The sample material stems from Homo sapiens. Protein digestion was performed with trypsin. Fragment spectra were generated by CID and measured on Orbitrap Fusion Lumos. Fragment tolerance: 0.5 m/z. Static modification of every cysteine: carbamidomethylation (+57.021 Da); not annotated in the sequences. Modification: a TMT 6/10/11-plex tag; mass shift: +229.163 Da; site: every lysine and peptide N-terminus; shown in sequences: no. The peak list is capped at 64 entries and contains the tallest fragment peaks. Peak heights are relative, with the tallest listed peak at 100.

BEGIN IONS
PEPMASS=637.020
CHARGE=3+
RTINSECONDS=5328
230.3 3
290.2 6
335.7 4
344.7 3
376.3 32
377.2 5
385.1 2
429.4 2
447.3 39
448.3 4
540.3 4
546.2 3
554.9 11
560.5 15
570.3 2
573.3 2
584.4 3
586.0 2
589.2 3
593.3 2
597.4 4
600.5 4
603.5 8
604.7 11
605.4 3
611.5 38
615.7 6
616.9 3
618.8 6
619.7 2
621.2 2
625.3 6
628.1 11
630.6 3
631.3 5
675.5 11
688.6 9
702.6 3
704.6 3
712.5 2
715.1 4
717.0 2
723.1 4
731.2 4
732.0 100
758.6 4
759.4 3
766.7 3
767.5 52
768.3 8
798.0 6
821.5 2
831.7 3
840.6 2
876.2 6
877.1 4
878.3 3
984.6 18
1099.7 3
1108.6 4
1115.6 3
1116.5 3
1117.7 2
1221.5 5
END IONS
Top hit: GSCVSTTEGIQLAK [99%]
Modified residues: only the fixed ones
Molecular formula: C75[13C]8H143N19[15N]2O27S
Theoretical neutral mass: 1908.0392 Da
Intensity explained: 62%
Cleavages seen: 6 of 13
Observed mass: 1908.038 Da
Stretches of unproven order: G1-T6, T7-G9
Labelled peaks:
376.3	y1
377.2	y1+i
429.4	y2-18
447.3	y2
448.3	y2+i
554.9	b9(2+)
560.5	y3
611.5	b10(2+)
675.5	b11(2+)
688.6	y11(2+) or y4
732.0	b12(2+)
767.5	b13(2+)
821.5	b6
840.6	y6-18
1108.6	b9
1221.5	b10